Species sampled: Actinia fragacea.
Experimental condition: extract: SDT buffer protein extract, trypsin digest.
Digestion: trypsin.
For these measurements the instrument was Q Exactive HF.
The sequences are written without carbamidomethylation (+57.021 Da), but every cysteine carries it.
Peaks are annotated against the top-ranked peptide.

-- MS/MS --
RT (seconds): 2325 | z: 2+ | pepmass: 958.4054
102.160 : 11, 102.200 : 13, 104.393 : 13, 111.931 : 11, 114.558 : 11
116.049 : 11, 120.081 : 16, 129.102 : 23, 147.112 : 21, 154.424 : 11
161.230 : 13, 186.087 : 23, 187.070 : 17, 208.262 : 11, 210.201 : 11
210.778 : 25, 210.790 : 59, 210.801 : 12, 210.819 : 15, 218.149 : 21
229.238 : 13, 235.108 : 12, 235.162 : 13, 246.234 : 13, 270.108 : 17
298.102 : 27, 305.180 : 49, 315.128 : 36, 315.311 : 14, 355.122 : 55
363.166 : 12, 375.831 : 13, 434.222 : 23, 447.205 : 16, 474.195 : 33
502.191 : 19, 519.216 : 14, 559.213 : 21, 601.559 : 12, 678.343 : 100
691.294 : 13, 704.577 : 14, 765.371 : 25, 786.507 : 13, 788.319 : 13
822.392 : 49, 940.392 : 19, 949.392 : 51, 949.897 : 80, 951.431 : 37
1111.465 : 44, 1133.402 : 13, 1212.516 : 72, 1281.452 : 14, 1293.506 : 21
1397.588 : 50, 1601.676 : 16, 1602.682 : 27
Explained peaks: 678.34 y6; 949.90 p-NH3++; 1212.52 y11; 355.12 b4-NH3; 949.39 p-H2O++; 1397.59 y13; 822.39 y8; 305.18 y3; 1111.47 y10; 951.43 y9; 315.13 b3; 1602.68 y15 isotope; 298.10 b3-NH3; 765.37 y7; 186.09 b2; 434.22 y4; 129.10 y1-H2O; 218.15 y2; 147.11 y1; 559.21 b6-NH3; 502.19 b5-NH3; 187.07 int GE; 120.08 imm. F; 1601.68 y15; 519.22 b5; 788.32 b8-NH3
Ranking: {"QGEGFGQTCEGSPFESAK": "90%"}
PTMs: only the fixed ones
Formula: C80H118N22O31S
Monoisotopic mass: 1914.8054 Da
Intensity explained: 65%
Bonds covered: 13 of 17
From protein: Uncharacterized protein LOC116303960 (LOC116303960, A0A6P8IT64)
Location: 150-167
Observed mass: 1914.796 Da
Specificity: one end was not made by the enzyme